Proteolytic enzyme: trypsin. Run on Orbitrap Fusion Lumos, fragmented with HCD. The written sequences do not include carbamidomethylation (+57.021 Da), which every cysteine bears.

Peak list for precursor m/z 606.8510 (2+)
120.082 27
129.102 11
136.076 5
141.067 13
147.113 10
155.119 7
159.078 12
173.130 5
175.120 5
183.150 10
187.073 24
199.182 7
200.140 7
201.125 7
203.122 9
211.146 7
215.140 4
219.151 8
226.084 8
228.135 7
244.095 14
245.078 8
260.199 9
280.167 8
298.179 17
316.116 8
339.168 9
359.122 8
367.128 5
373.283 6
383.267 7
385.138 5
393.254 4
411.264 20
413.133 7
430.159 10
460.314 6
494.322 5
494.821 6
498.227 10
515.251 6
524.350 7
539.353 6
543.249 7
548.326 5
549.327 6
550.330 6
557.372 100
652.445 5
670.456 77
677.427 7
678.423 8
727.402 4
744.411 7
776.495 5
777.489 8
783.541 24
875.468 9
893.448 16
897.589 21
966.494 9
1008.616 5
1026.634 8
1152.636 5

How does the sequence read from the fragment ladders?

At charge 2+, a precursor m/z of 606.8510 gives a neutral mass of 1211.687 Da.

y ladder, starting at 19.018 for water plus a proton, read from the C-terminus:
y1 147.113: +128.095 = K
y2 260.199: +113.086 = L/I
y3 373.283: +113.084 = L/I
y4 460.314: +87.031 = S
y5 557.372: +97.058 = P
y6 670.456: +113.084 = L/I
y7 783.541: +113.085 = L/I
y8 897.589: +114.048 = N
y9 1026.634: +129.045 = E
Interval from the last y ion to the full peptide (MH+): 186.06 = a gap that may be W, or A + D, or E + G (this step gives no order)

Starting from a proton (1.007), the b series reads from the N-terminus:
b ion 187.073: +186.066 = a gap that may be W, or A + D, or E + G (this step gives no order)
b ion 316.116: +129.043 = E
b ion 430.159: +114.043 = N
b ion 543.249: +113.090 = L/I

These singly charged ions give only part of the sequence: {186.066}ENLLPSLLK. L is written for L/I.

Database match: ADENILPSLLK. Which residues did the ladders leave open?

- AD: calculated 186.064, observed 186.066
Whole peptide: calculated 1211.676 Da, measured 1211.687.

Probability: 99%
Interpreted peaks:
- 129.10: y_1-H2O
- 147.11: y_1
- 159.08: a_2
- 173.13: int SL-CO
- 183.15: int LP-CO
- 187.07: b_2
- 200.14: int NI-CO
- 201.13: int SL
- 211.15: int LP
- 226.08: int EN-H2O
- 228.14: int NI
- 244.10: int EN
- 245.08: int DE
- 260.20: y_2
- 280.17: int LPS-H2O
- 298.18: int LPS
- 316.12: b_3
- 359.12: int DEN
- 373.28: y_3
- 383.27: y_7-H2O^2
- 411.26: int ILPS
- 413.13: b_4-NH3
- 430.16: b_4
- 460.31: y_4
- 515.25: a_5
- 539.35: y_5-H2O
- 543.25: b_5
- 557.37: y_5
- 652.45: y_6-H2O
- 670.46: y_6
- 783.54: y_7
- 897.59: y_8
- 1008.62: y_9-H2O
- 1026.63: y_9